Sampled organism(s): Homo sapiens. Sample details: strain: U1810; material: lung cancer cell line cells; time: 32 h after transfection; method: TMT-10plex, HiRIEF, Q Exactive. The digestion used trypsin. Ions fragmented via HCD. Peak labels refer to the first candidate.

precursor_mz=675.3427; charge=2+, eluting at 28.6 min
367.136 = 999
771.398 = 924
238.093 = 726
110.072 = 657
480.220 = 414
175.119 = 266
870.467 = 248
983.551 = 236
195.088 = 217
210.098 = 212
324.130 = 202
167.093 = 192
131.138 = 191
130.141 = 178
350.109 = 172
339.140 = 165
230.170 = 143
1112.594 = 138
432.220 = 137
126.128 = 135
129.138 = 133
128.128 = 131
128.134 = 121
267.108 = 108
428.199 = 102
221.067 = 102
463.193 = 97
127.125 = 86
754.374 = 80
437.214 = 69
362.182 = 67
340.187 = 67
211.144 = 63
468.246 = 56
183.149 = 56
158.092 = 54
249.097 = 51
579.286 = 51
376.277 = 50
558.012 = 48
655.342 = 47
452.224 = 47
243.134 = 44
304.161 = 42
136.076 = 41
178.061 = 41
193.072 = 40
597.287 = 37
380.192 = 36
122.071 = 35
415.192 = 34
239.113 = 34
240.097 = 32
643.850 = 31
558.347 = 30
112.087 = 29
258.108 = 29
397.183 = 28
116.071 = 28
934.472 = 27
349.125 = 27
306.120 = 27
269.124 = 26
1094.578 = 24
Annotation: 175.119 [y1 +R]; 304.161 [y2 +E]; 432.220 [y3 +Q]; 771.398 [y6 +PLE]; 870.467 [y7 +V]; 983.551 [y8 +L]; 1112.594 [y9 +E]; 238.093 [b2 +[Carbamyl]-GH]; 367.136 [b3 +E]; 480.220 [b4 +L]; 579.286 [b5 +V]; 158.092 [y1-17]; 415.192 [y3-17]; 754.374 [y6-17]; 1094.578 [y9-18]; 349.125 [b3-18]; 210.098 [a2]; 339.140 [a3]; 452.224 [a4]; 183.149 [int(PL-28)]; 211.144 [int(PL)]; 239.113 [int(HE-28)]; 240.097 [int(EQ-18)]; 243.134 [int(EL)]; 249.097 [int(HE-18)]; 258.108 [int(EQ)]; 267.108 [int(HE)]; 340.187 [int(PLE)]; 362.182 [int(HEL-18)]; 380.192 [int(HEL)]; 468.246 [int(PLEQ)]; 597.287 [int(PLEQE)]; 110.072 [imm(H)]; 112.087 [imm(R-17)]
Possible peptides:
  [Carbamyl]-GHELVPLEQER, 99%
Mods: carbamylation on the N-terminus | Theoretical neutral mass: 1348.6735 Da | Precursor error: -2.0 ppm | From protein: E3 ubiquitin-protein ligase TRIM47 (TRIM47, Q96LD4) | Protein positions: 211-221 | Species: Homo sapiens | Observed mass: 1348.671 Da | Residues the ladder does not order: G1-H2, P6-E8